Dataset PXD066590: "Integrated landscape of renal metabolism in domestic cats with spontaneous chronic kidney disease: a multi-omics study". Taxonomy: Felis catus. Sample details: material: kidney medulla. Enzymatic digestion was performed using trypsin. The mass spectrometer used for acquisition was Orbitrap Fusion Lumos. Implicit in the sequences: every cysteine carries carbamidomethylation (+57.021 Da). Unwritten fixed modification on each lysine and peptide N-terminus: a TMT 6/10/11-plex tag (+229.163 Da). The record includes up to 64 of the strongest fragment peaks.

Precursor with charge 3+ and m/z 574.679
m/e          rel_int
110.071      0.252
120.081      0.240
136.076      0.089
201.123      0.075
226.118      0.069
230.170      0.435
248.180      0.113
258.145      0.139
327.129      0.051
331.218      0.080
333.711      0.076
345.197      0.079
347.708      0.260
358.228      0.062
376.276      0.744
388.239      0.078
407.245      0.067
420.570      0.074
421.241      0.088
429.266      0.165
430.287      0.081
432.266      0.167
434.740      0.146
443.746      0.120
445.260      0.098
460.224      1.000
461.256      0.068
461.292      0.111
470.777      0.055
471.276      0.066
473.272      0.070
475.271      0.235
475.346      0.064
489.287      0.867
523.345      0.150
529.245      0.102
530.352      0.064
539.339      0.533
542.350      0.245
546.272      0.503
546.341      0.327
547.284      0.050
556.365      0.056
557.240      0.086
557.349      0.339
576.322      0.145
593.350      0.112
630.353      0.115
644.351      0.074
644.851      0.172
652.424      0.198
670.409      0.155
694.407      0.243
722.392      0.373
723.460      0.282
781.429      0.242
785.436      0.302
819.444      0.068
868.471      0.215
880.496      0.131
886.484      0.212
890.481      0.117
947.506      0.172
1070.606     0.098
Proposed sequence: QALQDTLALYK (almost certain)
PTMs: only the fixed ones
Share of listed intensity explained: 30%
Bond coverage: 10 of 10
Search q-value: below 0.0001
Source protein: Spectrin beta chain (SPTBN1, A0ABI7VQT8)
Residues: 843-853
Order taken from the database: none
Peaks accounted for: {"136.076": "immonium Y", "230.170": "cleaved tag", "358.228": "b1", "376.276": "y1", "429.266": "b2", "539.339": "y2", "542.350": "b3", "652.424": "y3", "670.409": "b4", "723.460": "y4", "785.436": "b5", "868.471": "b6-H2O", "886.484": "b6", "1070.606": "b8"}